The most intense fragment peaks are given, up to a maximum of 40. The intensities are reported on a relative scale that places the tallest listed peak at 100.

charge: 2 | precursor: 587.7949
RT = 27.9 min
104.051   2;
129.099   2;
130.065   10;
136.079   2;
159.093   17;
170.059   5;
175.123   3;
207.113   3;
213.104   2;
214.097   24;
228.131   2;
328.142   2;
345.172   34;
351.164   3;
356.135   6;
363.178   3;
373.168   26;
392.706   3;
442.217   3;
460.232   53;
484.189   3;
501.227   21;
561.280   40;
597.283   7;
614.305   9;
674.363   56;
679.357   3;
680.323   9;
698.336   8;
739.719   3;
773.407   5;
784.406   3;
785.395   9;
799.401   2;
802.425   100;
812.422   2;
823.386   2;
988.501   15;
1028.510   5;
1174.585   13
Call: WWQLTPMGR - 99%
Molecular formula: C55H79N15O12S; Mass error: -0.1 ppm; Share of listed intensity explained: 81%; Bond coverage: 6 of 8; Observed mass: 1173.575 Da; Residues the ladder does not order: M7-R9
Fragment assignments:
104.051   2 <immonium M>;
129.099   2 <unknown>;
130.065   10 <unknown>;
136.079   2 <unknown>;
159.093   17 <immonium W>;
170.059   5 <unknown>;
175.123   3 <unknown>;
207.113   3 <unknown>;
213.104   2 <unknown>;
214.097   24 <unknown>;
228.131   2 <unknown>;
328.142   2 <unknown>;
345.172   34 <a2+>;
351.164   3 <unknown>;
356.135   6 <unknown>;
363.178   3 <y3+>;
373.168   26 <b2+>;
392.706   3 <y7-H2O++>;
442.217   3 <unknown>;
460.232   53 <y4+>;
484.189   3 <b3-NH3+>;
501.227   21 <b3+>;
561.280   40 <y5+>;
597.283   7 <b4-NH3+>;
614.305   9 <b4+>;
674.363   56 <y6+>;
679.357   3 <unknown>;
680.323   9 <unknown>;
698.336   8 <b5-NH3+>;
739.719   3 <unknown>;
773.407   5 <unknown>;
784.406   3 <y7-H2O+>;
785.395   9 <y7-NH3+>;
799.401   2 <unknown>;
802.425   100 <y7+>;
812.422   2 <b6+>;
823.386   2 <unknown>;
988.501   15 <y8+>;
1028.510   5 <unknown>;
1174.585   13 <prec+>

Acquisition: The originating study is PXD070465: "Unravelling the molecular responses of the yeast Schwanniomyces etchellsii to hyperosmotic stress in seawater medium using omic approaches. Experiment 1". Cells lysed, protein cleaned on 1D SDS-PAGE gel, trypsin digestion; nanoLC C18, 45 min gradient, TripleTOF 6600plus in SWATH mode, spectral library from gel slices. Experimental condition: organism: Schwanniomyces etchellsii; strain: CECT 11406; material: yeast cells. Digested with trypsin. Instrument = TripleTOF 6600+.